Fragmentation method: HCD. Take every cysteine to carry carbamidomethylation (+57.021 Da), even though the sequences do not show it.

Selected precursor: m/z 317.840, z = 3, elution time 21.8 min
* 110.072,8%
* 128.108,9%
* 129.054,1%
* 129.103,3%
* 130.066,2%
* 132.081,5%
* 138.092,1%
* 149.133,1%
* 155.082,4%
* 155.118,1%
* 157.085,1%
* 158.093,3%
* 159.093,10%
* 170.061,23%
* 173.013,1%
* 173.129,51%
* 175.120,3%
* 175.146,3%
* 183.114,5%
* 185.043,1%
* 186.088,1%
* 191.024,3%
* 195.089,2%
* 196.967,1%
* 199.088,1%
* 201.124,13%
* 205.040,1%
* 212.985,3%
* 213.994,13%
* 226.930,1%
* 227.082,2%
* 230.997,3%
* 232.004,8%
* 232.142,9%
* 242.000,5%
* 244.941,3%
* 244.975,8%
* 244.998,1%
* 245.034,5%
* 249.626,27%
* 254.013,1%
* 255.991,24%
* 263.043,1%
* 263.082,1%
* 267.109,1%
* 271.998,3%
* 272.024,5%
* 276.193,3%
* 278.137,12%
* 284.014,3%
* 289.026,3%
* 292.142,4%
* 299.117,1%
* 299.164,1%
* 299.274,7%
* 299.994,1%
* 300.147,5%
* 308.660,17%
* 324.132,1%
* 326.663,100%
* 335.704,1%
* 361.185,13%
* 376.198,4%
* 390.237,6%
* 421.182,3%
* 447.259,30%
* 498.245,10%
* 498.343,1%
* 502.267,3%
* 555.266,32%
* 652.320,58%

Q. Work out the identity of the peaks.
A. imm(H) (110.072); int(PG) (155.082); y1-17 (158.093); a2 (173.129); y1 (175.120); b2-18 (183.114); int(GH) (195.089); b2 (201.124); y2 (232.142); y4(2+) (249.626); int(HE) (267.109); y5(2+) (278.137); int(PGH) (292.142); int(GHE) (324.132); y6(2+) (326.663); y3 (361.185); y7(2+) (376.198); int(PGHE) (421.182); y4 (498.245); y5 (555.266); y6 (652.320)

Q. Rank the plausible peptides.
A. VTVPGHEGR (confidence 0.99)

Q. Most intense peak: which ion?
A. The m/z 326.663 peak is y6(2+), meaning the last 6 residues (PGHEGR), charge 2+.

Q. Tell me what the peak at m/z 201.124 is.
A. The signal at m/z 201.124 corresponds to b2, namely the first 2 residues (VT), charge 1+.